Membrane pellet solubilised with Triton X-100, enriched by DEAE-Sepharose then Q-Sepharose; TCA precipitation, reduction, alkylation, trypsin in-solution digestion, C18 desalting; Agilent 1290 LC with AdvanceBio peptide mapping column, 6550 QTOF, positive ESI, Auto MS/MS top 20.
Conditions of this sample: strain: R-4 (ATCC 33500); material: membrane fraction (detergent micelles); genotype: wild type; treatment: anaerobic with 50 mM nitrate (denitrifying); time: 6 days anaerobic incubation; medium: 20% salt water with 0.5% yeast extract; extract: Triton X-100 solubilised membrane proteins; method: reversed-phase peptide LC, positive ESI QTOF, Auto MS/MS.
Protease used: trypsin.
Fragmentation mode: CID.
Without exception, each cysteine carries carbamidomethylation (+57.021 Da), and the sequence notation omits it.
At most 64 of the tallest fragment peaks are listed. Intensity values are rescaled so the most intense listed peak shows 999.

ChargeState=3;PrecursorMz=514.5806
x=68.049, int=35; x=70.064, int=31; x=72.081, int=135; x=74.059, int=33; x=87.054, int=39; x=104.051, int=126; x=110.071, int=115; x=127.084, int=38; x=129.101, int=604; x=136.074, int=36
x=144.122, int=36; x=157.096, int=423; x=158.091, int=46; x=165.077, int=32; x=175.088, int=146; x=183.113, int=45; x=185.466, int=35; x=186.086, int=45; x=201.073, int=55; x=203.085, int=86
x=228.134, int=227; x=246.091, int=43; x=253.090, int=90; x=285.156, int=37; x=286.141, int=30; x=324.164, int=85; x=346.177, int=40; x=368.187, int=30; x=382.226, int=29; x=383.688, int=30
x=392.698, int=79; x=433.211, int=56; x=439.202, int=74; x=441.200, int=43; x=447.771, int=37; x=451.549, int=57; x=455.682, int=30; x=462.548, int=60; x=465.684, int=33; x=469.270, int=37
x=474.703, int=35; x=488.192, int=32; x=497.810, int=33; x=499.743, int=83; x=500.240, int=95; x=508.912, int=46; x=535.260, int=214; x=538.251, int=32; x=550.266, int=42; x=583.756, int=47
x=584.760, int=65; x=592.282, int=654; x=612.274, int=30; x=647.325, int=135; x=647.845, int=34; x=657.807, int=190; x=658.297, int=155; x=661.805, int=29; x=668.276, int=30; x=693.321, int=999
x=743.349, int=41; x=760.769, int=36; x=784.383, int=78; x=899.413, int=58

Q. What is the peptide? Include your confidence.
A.
1) GVAMNAVDHPFGGGGR (prob. 0.99)

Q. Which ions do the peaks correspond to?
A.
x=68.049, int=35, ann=unknown; x=70.064, int=31, ann=imm(P); x=72.081, int=135, ann=imm(V); x=74.059, int=33, ann=unknown; x=87.054, int=39, ann=imm(N); x=104.051, int=126, ann=imm(M); x=110.071, int=115, ann=imm(H); x=127.084, int=38, ann=unknown; x=129.101, int=604, ann=a2; x=136.074, int=36, ann=unknown
x=144.122, int=36, ann=unknown; x=157.096, int=423, ann=b2; x=158.091, int=46, ann=y1-NH3; x=165.077, int=32, ann=unknown; x=175.088, int=146, ann=AM-CO internal; x=183.113, int=45, ann=unknown; x=185.466, int=35, ann=unknown; x=186.086, int=45, ann=NA internal; x=201.073, int=55, ann=unknown; x=203.085, int=86, ann=AM internal
x=228.134, int=227, ann=b3; x=246.091, int=43, ann=MN internal; x=253.090, int=90, ann=DH internal; x=285.156, int=37, ann=NAV internal; x=286.141, int=30, ann=AVD internal; x=324.164, int=85, ann=y7^2; x=346.177, int=40, ann=y4; x=368.187, int=30, ann=unknown; x=382.226, int=29, ann=unknown; x=383.688, int=30, ann=unknown
x=392.698, int=79, ann=y8^2; x=433.211, int=56, ann=unknown; x=439.202, int=74, ann=b9-H2O^2; x=441.200, int=43, ann=y9-H2O^2; x=447.771, int=37, ann=unknown; x=451.549, int=57, ann=unknown; x=455.682, int=30, ann=unknown; x=462.548, int=60, ann=y14^3; x=465.684, int=33, ann=unknown; x=469.270, int=37, ann=unknown
x=474.703, int=35, ann=unknown; x=488.192, int=32, ann=unknown; x=497.810, int=33, ann=unknown; x=499.743, int=83, ann=y10^2; x=500.240, int=95, ann=unknown; x=508.912, int=46, ann=precursor-NH3^3; x=535.260, int=214, ann=y11^2; x=538.251, int=32, ann=unknown; x=550.266, int=42, ann=y6; x=583.756, int=47, ann=unknown
x=584.760, int=65, ann=unknown; x=592.282, int=654, ann=y12^2; x=612.274, int=30, ann=unknown; x=647.325, int=135, ann=y7; x=647.845, int=34, ann=unknown; x=657.807, int=190, ann=y13^2; x=658.297, int=155, ann=unknown; x=661.805, int=29, ann=unknown; x=668.276, int=30, ann=unknown; x=693.321, int=999, ann=y14^2
x=743.349, int=41, ann=unknown; x=760.769, int=36, ann=unknown; x=784.383, int=78, ann=y8; x=899.413, int=58, ann=y9